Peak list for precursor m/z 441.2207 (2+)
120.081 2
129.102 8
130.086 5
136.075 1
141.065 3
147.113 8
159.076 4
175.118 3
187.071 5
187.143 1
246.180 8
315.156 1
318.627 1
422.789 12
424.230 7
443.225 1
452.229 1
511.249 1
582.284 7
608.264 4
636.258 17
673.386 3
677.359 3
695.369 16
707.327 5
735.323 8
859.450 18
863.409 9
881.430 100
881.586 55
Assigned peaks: 147.113: y1, 246.180: y2, 511.249: y4, 582.284: y5, 695.369: y6, 187.071: b2, 636.258: b6, 735.323: b7, 129.102: y1-H2O, 130.086: y1-NH3, 677.359: y6-H2O, 159.076: a2, 608.264: a6, 707.327: a7, 881.430: precursor
Possible peptides:
* GELANEVK, carrying a sodium ion in place of a proton (+21.982 Da) at an undetermined site [strong]
From protein: Myosin-9 (Myh9, Q8VDD5)
Organism: Mus musculus

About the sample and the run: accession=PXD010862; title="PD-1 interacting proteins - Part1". Sample origin: Mus musculus. Short-term expanded CD4+ T cells were lysed in n-dodecyl-β-maltoside buffer. Affinity purification was on Strep-Tactin beads with D-biotin elution, then tryptic digestion. Analysis was on an Orbitrap Fusion Lumos using DDA HCD for the spectral library and SWATH-MS for quantification. Sample conditions: material: CD4+ effector T cells; extract: Strep-Tactin affinity purification of PD-1 complexes. The sample was digested using trypsin. Instrument of acquisition: Orbitrap Fusion Lumos. Charge deconvolution was applied to those fragments whose charge was readable.